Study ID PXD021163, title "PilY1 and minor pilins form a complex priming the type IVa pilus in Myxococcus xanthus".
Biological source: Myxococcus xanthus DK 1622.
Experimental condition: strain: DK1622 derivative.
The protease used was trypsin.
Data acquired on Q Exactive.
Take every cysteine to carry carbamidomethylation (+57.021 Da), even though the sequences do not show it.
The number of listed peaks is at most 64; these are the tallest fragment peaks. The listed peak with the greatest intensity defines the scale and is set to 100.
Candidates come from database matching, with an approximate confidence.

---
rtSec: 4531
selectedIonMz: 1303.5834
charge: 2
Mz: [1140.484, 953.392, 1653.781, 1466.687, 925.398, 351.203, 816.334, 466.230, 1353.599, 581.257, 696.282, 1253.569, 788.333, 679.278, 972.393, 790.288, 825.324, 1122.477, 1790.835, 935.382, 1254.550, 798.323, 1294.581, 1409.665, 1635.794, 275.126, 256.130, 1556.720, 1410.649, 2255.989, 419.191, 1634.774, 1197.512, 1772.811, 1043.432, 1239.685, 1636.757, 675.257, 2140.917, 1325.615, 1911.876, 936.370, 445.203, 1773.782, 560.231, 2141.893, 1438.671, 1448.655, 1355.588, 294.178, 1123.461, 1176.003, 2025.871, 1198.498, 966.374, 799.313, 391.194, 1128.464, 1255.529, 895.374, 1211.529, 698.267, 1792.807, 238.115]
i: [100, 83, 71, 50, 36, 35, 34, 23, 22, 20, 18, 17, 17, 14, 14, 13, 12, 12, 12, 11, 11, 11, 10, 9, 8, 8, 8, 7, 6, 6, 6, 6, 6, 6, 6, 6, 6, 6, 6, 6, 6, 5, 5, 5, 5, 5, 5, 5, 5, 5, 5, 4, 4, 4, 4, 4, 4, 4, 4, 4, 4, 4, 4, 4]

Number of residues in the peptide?
The peptide is 23 residues long.

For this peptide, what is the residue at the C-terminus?
Residue: lysine (K).

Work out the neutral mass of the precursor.
Neutral mass: 2605.152 Da; formula: (m/z − 1.00728) × 2.

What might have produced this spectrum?
SPAYMEHHPFGVIPAFEDDDGFK - very strong

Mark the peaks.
{"294.178": "y2", "351.203": "y3", "466.230": "y4", "581.257": "y5", "696.282": "y6", "825.324": "y7", "972.393": "y8", "1043.432": "y9", "1140.484": "y10", "1253.569": "y11", "1409.665": "y13", "1556.720": "y14", "1653.781": "y15", "1790.835": "y16", "256.130": "b3", "419.191": "b4", "679.278": "b6", "816.334": "b7", "953.392": "b8", "1197.512": "b10", "1353.599": "b12", "1466.687": "b13", "1634.774": "b15", "2255.989": "b20", "1122.477": "y10-H2O", "1123.461": "y10-NH3", "1636.757": "y15-NH3", "1772.811": "y16-H2O", "238.115": "b3-H2O", "798.323": "b7-H2O", "935.382": "b8-H2O", "391.194": "a4", "788.333": "a7", "925.398": "a8", "1325.615": "a12", "1294.581": "parent-H2O++", "275.126": "int(HH)", "560.231": "int(PAFED)", "675.257": "int(PAFEDD)"}

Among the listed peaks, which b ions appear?
b3, b4, b6, b7, b8, b10, b12, b13, b15 and b20.